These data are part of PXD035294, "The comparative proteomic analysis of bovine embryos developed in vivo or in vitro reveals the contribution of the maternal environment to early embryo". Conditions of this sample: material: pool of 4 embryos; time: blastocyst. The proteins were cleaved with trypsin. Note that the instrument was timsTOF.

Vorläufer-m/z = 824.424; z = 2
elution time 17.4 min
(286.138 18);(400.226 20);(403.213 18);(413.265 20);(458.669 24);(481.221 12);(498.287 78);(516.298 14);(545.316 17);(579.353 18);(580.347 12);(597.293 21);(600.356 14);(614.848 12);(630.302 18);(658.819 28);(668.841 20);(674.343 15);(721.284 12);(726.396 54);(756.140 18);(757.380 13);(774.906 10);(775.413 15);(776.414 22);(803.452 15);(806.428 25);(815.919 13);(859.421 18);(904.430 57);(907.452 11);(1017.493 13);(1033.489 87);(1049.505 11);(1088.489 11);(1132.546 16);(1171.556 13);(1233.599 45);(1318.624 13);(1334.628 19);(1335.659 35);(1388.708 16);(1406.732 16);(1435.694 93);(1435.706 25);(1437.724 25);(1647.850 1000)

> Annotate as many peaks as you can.
545.316	y4
775.413	y6 +TE
904.430	y7 +E
1033.489	y8 +E
1132.546	y9 +V
1233.599	y10 +T
1435.706	y12 +TT
774.906	y13(2+) +I
516.298	b5
400.226	y3-NH3
658.819	y11-H2O(2+)
498.287	b5-H2O
726.396	b7-H2O
815.919	parent-NH3(2+)
1647.850	parent

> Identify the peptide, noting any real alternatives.
1) VITTTVEETEQRNK (99%)

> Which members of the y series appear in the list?
y4, y6, y7, y8, y9, y10, y12 and y13.

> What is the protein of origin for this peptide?
Epiplakin 1 (EPPK1, A0A3Q1LMV9), residues 1829 to 1842.

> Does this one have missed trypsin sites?
1, located after R12.